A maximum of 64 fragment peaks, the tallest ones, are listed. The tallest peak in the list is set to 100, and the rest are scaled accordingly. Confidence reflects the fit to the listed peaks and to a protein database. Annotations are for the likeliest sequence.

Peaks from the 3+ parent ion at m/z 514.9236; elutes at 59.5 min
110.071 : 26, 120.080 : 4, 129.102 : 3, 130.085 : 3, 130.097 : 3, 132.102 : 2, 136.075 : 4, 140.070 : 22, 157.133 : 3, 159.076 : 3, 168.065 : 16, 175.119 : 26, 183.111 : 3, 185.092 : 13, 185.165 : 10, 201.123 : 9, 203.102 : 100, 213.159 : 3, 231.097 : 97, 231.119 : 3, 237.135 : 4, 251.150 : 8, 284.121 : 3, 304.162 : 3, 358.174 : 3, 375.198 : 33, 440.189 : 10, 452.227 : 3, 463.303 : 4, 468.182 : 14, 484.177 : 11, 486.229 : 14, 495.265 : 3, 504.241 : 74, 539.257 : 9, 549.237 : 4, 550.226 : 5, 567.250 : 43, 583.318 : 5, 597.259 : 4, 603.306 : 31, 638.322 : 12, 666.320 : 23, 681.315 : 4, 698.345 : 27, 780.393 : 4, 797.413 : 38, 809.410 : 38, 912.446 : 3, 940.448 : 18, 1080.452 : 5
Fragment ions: 110.07 immonium H | 175.12 y1 | 185.17 a2 | 213.16 b2 | 304.16 y2 | 358.17 y3-NH3 | 375.20 y3 | 463.30 b4 | 486.23 y4-H2O | 504.24 y4 | 603.31 y5 | 809.41 b8 | 940.45 b9 | 1080.45 y10
Proposed peptide: VILHSGSDMVEAER (confidence 99%)
Modifications: none; Formula: C64H107N19O23S; Monoisotopic mass: 1541.7508 Da; Mass error: -1.2 ppm; Intensity explained: 35%; Cleavages seen: 8 of 13; Observed mass: 1541.749 Da; Specificity: one end was not made by the enzyme

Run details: Digestion protease: trypsin. Instrument for these spectra: Q Exactive Plus.